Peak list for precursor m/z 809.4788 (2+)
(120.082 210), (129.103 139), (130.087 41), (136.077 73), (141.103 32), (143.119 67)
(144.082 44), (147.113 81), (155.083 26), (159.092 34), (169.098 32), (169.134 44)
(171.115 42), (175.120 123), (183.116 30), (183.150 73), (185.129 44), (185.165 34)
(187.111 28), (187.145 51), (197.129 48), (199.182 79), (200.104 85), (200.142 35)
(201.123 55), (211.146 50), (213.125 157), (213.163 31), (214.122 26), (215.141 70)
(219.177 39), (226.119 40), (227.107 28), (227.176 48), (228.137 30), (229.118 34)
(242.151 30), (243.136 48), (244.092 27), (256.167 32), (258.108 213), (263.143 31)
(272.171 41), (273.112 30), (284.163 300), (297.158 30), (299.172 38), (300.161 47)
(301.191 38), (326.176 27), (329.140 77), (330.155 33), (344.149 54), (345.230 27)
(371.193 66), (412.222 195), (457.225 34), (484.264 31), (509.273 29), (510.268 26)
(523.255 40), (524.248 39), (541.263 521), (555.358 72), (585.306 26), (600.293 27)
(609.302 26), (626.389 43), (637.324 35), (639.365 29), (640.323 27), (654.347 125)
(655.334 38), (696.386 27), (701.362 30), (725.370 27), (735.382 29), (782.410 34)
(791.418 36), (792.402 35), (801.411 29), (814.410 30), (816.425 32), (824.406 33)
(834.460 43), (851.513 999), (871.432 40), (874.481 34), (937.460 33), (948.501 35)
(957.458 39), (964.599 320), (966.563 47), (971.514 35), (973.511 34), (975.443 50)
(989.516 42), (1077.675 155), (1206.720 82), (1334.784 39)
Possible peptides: {"(+27.99)-ALAQEILPQAPIAVR": 0.90}
Mods: formylation on the N-terminus
Formula: C73H124N20O21
Monoisotopic mass: 1616.9250 Da
Precursor mass error: +11.2 ppm
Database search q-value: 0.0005
Precursor neutral mass: 1616.943 Da
Peak labels:
851.513 → y8
541.263 → b5
964.599 → y9
284.163 → b3
258.108 → int(QE)
412.222 → b4
213.125 → b2
1077.675 → y10
654.347 → b6
175.120 → y1
200.104 → int(AQ)
1206.720 → y11
199.182 → int(IL-CO)
183.150 → int(LP-CO)
555.358 → y5
215.141 → int(EI-CO)
143.119 → int(AV-CO)
371.193 → int(QEI)
211.146 → int(LP)
227.176 → int(IL)
243.136 → int(EI)
185.129 → a2
626.389 → y6
171.115 → int(AV)
226.119 → int(PQ)
523.255 → b5-H2O
1334.784 → y12
637.324 → b6-NH3
256.167 → a3
169.098 → int(AP)
141.103 → int(AP-CO)
297.158 → int(PQA)
345.230 → y3

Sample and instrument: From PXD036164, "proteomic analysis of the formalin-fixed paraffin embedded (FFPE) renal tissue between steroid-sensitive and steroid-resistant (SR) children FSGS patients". Source organism: Homo sapiens. Sample conditions: material: kidney biopsy, formalin-fixed paraffin-embedded; clinical group: focal segmental glomerulosclerosis (children). The enzyme used for digestion was trypsin. Spectra were acquired by HCD fragmentation; the instrument was Q Exactive HF.